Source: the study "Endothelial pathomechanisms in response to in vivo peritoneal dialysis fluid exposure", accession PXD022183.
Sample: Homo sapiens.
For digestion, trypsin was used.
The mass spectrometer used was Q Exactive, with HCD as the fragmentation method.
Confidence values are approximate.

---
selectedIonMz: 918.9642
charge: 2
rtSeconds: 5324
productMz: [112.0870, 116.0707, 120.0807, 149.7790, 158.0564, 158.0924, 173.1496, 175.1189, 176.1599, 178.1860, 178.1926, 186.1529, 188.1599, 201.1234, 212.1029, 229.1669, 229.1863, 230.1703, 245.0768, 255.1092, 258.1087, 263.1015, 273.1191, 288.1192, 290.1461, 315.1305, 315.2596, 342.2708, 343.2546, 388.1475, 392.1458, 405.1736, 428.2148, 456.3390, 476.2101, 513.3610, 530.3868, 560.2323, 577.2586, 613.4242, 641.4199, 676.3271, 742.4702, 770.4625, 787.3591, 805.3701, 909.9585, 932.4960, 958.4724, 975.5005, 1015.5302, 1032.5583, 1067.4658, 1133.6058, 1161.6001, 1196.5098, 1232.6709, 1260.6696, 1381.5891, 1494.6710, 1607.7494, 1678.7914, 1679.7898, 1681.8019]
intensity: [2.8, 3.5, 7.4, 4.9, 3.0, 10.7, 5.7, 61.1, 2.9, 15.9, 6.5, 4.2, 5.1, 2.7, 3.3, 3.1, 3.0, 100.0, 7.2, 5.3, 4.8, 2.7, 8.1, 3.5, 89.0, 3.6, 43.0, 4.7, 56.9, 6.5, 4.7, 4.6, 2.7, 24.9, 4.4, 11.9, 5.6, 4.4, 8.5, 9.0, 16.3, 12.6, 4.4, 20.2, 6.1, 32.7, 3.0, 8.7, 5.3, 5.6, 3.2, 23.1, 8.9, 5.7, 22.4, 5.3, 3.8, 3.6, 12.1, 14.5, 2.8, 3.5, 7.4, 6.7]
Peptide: [TMT6plex]-ILGQEFDEVTADDR
ID confidence: 99%
PTMs: a TMT 6/10/11-plex tag on the N-terminus
Calculated monoisotopic mass: 1835.9104 Da
Share of listed intensity explained: 85%
From protein: Fatty acid-binding protein, adipocyte (FABP4, P15090)
Location: 66-79
Observed mass: 1835.914 Da
Cleavage: one end was not made by the enzyme
Residues the ladder does not order: F6-D7
Interpreted peaks:
immonium R-NH3 112.0870
immonium F 120.0807
y1-NH3 158.0924
y1 175.1189
int(VT) 201.1234
cleaved tag 230.1703
int(DE) 245.0768
int(QE) 258.1087
int(FD) 263.1015
y2-NH3 273.1191
int(TAD) 288.1192
y2 290.1461
int(GQE) 315.1305
a1 315.2596
b1 343.2546
y3-NH3 388.1475
int(EFD) 392.1458
y3 405.1736
int(LGQE) 428.2148
b2 456.3390
y4 476.2101
b3 513.3610
y5-NH3 560.2323
y5 577.2586
a4 613.4242
b4 641.4199
y6 676.3271
a5 742.4702
b5 770.4625
y7-H2O 787.3591
y7 805.3701
precursor-H2O²⁺ 909.9585
b7-NH3 1015.5302
b7 1032.5583
y9 1067.4658
a8 1133.6058
b8 1161.6001
y10 1196.5098
a9 1232.6709
b9 1260.6696
y12 1381.5891
y13 1494.6710